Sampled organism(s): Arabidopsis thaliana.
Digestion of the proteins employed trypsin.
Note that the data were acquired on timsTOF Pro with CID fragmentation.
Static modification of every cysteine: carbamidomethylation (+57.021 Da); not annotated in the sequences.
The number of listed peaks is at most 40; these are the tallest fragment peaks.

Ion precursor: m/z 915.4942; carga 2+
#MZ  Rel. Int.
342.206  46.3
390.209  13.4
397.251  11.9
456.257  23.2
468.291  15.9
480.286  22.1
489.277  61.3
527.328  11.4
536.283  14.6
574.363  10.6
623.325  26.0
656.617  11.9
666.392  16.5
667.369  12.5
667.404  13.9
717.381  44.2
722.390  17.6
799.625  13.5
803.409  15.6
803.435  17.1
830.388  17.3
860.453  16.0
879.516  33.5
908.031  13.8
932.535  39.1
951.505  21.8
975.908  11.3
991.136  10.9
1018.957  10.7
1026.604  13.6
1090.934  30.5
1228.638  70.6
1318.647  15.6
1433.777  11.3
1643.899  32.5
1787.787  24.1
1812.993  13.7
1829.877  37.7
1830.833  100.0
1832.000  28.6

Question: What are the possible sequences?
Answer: VLEFISDFGRPTAPLPA
Chance of being right: 99%

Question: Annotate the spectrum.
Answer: y4 at 397.25 | y5 at 468.29 | y7 at 666.39 | y9 at 879.52 | y12 at 1228.64 | b3 at 342.21 | b4 at 489.28 | b8 at 951.51 | b13 at 1433.78 | b13++ at 717.38 | b15 at 1643.90 | int(LEF) at 390.21 | int(PTAPL) at 480.29

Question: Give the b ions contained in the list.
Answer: b3, b4, b8, b13 and b15.

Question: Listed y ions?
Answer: y4, y5, y7, y9 and y12.

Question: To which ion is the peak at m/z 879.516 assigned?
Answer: m/z 879.516 = y9; the last 9 residues (GRPTAPLPA), charge 1+.

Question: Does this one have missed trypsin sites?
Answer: It has none.